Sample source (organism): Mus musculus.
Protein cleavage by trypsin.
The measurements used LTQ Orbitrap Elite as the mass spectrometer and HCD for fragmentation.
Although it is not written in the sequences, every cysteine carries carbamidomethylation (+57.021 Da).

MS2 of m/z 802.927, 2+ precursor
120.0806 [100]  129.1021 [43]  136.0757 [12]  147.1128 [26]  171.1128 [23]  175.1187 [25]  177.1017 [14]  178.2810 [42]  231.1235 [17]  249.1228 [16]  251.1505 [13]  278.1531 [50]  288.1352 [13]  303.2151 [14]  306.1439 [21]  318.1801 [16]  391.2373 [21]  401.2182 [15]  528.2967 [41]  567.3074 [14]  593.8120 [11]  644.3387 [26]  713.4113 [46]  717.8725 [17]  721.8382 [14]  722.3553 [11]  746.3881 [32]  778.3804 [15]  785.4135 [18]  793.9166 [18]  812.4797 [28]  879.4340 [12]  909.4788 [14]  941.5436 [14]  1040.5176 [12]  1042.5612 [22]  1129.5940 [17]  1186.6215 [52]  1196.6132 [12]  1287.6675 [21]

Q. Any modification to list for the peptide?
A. No reportable modification.

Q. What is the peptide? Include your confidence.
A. IGFTGSTEVGKHIMK
Confidence: 99%

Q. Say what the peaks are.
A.
- y1, 147.1128
- y2, 278.1531
- y3, 391.2373
- y4, 528.2967
- y6, 713.4113
- y7, 812.4797
- y9, 1042.5612
- y10, 1129.5940
- y11, 1186.6215
- y11 2+, 593.8120
- y12, 1287.6675
- y12 2+, 644.3387
- y13 2+, 717.8725
- y14 2+, 746.3881
- b2, 171.1128
- b3, 318.1801
- y1-H2O, 129.1021
- b4-H2O, 401.2182
- b12-H2O, 1196.6132
- parent-H2O 2+, 793.9166
- int(FT), 249.1228
- int(HI), 251.1505
- int(GFT-H2O), 288.1352
- int(GFT), 306.1439
- imm. F, 120.0806

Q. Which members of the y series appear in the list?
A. y1, y2, y3, y4, y6, y7, y9, y10, y11, y12, y13 and y14.